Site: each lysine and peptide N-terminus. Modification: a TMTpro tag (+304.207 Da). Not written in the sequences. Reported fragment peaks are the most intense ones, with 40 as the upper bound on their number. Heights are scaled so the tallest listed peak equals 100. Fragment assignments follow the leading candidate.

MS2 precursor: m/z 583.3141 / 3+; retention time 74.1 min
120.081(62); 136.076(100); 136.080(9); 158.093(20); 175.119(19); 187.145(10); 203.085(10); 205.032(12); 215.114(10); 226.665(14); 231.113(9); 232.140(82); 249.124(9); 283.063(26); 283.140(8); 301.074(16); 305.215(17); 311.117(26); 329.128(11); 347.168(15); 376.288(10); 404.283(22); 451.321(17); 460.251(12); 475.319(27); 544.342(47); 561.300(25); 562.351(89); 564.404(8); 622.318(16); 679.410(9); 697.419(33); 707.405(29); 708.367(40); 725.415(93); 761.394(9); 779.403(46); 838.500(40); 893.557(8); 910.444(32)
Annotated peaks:
- y1 +R, 175.119
- y2 +G, 232.140
- y3 +D, 347.168
- y4 +L, 460.251
- y5 +T, 561.300
- y6 +F, 708.367
- y7 +A, 779.403
- y8 +M, 910.444
- b1 +V, 404.283
- b2 +A, 475.319
- b3 +S, 562.351
- b4 +Y, 725.415
- b5 +I, 838.500
- y1-NH3, 158.093
- y2-NH3, 215.114
- y7-H2O, 761.394
- b3-H2O, 544.342
- b4-H2O, 707.405
- a1, 376.288
- a4, 697.419
- MA internal, 203.085
- FT-H2O internal, 231.113
- FT internal, 249.124
- F immonium, 120.081
- Y immonium, 136.076
- whole tag, 305.215
ID: VASYIMAFTLDGR (0.99)
Elemental formula: C73[13C]7H127N17[15N]2O22S
Mass error: -5.4 ppm
Share of listed intensity explained: 83%
Bond coverage: 12 of 12
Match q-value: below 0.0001
Measured neutral mass: 1746.920 Da
Residues whose order the peaks leave open: none

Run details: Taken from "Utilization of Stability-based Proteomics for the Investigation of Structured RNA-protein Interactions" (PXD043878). Sample species: Homo sapiens. Sample conditions: strain: LNCaP; material: nuclear lysate. Digestion enzyme: trypsin. Instrument: Orbitrap Exploris 480; fragmentation: HCD.